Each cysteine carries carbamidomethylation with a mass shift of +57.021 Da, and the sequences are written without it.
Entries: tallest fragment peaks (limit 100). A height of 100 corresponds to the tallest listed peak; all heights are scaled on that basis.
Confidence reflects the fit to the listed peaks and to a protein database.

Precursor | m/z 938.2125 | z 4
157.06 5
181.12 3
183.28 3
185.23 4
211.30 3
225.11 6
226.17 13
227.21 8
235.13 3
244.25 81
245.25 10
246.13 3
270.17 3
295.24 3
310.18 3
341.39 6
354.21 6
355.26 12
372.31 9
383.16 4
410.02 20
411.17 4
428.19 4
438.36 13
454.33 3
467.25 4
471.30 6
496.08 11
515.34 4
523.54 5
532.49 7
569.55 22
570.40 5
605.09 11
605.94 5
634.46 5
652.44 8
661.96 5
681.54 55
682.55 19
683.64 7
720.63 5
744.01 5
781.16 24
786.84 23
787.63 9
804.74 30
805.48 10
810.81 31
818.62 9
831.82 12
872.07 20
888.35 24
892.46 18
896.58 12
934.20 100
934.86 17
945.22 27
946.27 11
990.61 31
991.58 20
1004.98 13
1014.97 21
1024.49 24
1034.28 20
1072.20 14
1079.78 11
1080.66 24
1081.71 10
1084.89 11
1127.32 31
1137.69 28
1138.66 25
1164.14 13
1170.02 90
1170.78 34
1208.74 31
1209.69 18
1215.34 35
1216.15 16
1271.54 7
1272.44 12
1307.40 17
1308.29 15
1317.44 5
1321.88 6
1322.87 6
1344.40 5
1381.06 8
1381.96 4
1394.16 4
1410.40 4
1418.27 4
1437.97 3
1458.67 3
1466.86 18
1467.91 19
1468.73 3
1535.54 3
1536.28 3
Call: SPQN[Deamidated]SHSHSTPSSSVRPNSPSPTALAFGDHPIVQPK
Confidence: 0.95
Next best: n/a
Modifications: deamidation on N4; Elemental formula: C161H249N49O55; Calculated mass: 3748.8194 Da; Matched intensity: 56%; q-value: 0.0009; Source protein: Serine/threonine-protein kinase tousled-like 1 (TLK1, Q9UKI8); Location: 170-205; Protein's organism: Homo sapiens; Observed mass: 3748.821 Da; Order not shown by the fragments: S1-P2, Q3-N4, H6-S7, S9-T10, P11-N18, S19-S21, P22-T23, G28-D29, P31-I32, P35-K36
Fragment annotation:
m/z 244.25: y2+
m/z 372.31: y3+
m/z 471.30: y4+
m/z 681.54: y6+
m/z 341.39: y6++
m/z 818.62: y7+
m/z 410.02: y7++
m/z 990.61: y9+
m/z 496.08: y9++
m/z 1137.69: y10+
m/z 569.55: y10++
m/z 1208.74: y11+
m/z 605.09: y11++
m/z 1321.88: y12+
m/z 896.58: y26+++
m/z 1437.97: y28++
m/z 1004.98: y29+++
m/z 185.23: b2+
m/z 428.19: b4+
m/z 515.34: b5+
m/z 945.22: b18++
m/z 1080.66: b21++
m/z 786.84: b23+++
m/z 1215.34: b24++
m/z 810.81: b24+++
m/z 1307.40: b26++
m/z 872.07: b26+++
m/z 1466.86: b29++
m/z 1127.32: b33+++
m/z 1170.02: b34+++
m/z 226.17: y2-H2O+
m/z 354.21: y3-H2O+
m/z 355.26: y3-NH3+
m/z 454.33: y4-NH3+
m/z 295.24: b3-H2O+
m/z 888.35: y17++ or b17++
m/z 682.55: y6+ 13C
m/z 991.58: y9+ 13C
m/z 1138.66: y10+ 13C
m/z 1209.69: y11+ 13C

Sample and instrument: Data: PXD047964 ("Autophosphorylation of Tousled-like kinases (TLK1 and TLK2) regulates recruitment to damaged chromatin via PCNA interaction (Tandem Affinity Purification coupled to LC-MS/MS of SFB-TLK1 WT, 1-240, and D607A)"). This one is from Homo sapiens. Recorded for this sample: strain: HEK293T; material: cells; treatment: tandem affinity purification with SFB-TLK1 bait; extract: streptavidin and S-protein affinity purified complexes. Digestion of the proteins employed trypsin. Mass spectrometer: Orbitrap Fusion Lumos. Fragments were measured at unit resolution, so match them within 0.5 m/z.